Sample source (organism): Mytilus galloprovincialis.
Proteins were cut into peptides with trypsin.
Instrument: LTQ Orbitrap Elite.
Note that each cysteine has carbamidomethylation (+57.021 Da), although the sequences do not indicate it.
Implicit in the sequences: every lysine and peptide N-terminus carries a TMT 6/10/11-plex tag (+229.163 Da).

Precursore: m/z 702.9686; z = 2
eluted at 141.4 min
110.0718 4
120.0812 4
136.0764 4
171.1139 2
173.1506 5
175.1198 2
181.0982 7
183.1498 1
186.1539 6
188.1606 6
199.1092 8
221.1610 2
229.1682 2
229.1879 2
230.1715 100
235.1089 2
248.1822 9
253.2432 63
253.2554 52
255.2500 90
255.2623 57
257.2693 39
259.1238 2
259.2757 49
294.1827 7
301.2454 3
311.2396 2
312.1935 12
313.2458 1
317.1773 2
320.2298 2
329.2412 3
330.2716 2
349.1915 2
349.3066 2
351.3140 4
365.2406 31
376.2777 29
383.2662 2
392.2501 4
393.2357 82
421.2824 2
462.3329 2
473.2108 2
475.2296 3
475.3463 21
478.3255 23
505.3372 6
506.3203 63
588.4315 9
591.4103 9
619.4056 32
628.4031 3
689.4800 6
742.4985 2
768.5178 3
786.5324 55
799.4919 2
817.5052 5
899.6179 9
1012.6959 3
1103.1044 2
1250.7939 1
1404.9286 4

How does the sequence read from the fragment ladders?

The neutral mass calculated from the precursor m/z 702.9686 and charge 2+ is 1403.923 Da.

y ladder, read from the C-terminal end, beginning with water plus a proton (19.018):
y1 376.2777: +357.2599 = K(+229.16)
y2 475.3463: +99.0686 = V
y3 588.4315: +113.0852 = L/I
y4 689.4800: +101.0485 = T
y5 786.5324: +97.0524 = P
y6 899.6179: +113.0855 = L/I
y7 1012.6959: +113.0780 = L/I
Step from the last y ion to MH+: 392.23 = Y with the terminal +229.16

Reading the b ions from the N-terminus, with a proton (1.007) as the start:
b1 393.2357: +392.2284 = Y with the terminal +229.16
b2 506.3203: +113.0846 = L/I
b3 619.4056: +113.0853 = L/I
b5 817.5052: +198.0996 = tentatively P + T, order unknown
Subtracting water and the last b ion from MH+: 569.41 = a gap, not read here

The matched peptide is YIIPTIVK, calculated mass 1403.916 Da. The steps do not tell L from I, so the letters chosen there are not shown by the ladders.

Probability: 0.99
What each peak is:
| m/z | ion |
|---|---|
| 376.2777 | y1 +K |
| 475.3463 | y2 +V |
| 588.4315 | y3 +I |
| 689.4800 | y4 +T |
| 786.5324 | y5 +P |
| 899.6179 | y6 +I |
| 1012.6959 | y7 +I |
| 393.2357 | b1 +Y |
| 506.3203 | b2 +I |
| 619.4056 | b3 +I |
| 817.5052 | b5 +PT |
| 768.5178 | y5-18 |
| 799.4919 | b5-18 |
| 365.2406 | a1 |
| 478.3255 | a2 |
| 591.4103 | a3 |
| 1404.9286 | parent |
| 294.1827 | internal IPT-18 |
| 312.1935 | internal IPT |
| 136.0764 | imm. Y |
| 230.1715 | intact tag |